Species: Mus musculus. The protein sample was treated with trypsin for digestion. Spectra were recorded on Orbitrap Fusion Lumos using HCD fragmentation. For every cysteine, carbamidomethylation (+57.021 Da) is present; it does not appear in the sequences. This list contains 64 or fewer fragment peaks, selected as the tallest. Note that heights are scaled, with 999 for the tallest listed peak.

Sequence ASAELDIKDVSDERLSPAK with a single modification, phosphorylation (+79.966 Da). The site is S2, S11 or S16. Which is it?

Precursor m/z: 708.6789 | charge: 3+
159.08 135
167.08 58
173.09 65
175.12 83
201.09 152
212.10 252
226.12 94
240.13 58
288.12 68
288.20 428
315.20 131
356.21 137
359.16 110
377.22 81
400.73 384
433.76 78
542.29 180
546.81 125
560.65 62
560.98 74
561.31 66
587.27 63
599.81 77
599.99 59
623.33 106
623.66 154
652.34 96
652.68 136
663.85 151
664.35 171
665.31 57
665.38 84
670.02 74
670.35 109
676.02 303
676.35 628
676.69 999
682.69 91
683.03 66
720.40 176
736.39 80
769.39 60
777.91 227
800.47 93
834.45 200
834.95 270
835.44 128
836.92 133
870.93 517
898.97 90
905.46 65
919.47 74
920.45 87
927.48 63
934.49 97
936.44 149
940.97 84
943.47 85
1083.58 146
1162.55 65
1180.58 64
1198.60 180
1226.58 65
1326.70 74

Localization to S11 is in line with y7^2 at 400.73 and y7 at 800.47; localization to S16 is not. When tested against b2 at 159.08, b4 at 359.16 and b9 at 943.47, the placement at S11 holds and the placement at S2 does not. The site is S11, and the peptide is written ASAELDIKDVS(+79.97)DERLSPAK.

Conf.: very high, 98%
Peak annotations:
- prec-H3PO4^3 2nd isotope, 676.69
- prec-H3PO4^3 isotope, 676.35
- y7^2, 400.73
- prec-H3PO4^3, 676.02
- y15-H3PO4^2 isotope, 834.95
- b3-H2O, 212.10
- y14-H3PO4^2, 777.91
- y15-H3PO4^2, 834.45
- y10-H3PO4^2, 542.29
- y11-H3PO4, 1198.60
- y13-H3PO4^2, 720.40
- y12-H3PO4^2 isotope, 664.35
- y12-H3PO4^2, 663.85
- y10-H3PO4, 1083.58
- b2, 159.08
- y3, 315.20
- b4, 359.16
- y17-H3PO4^2, 934.49
- y7, 800.47
- y16-H3PO4^2, 898.97
- b9, 943.47
- y11-H3PO4^2, 599.81
- y12-H3PO4, 1326.70
- int. SAE, 288.12
- b12-H3PO4, 1226.58
- b6, 587.27
- y13^2, 769.39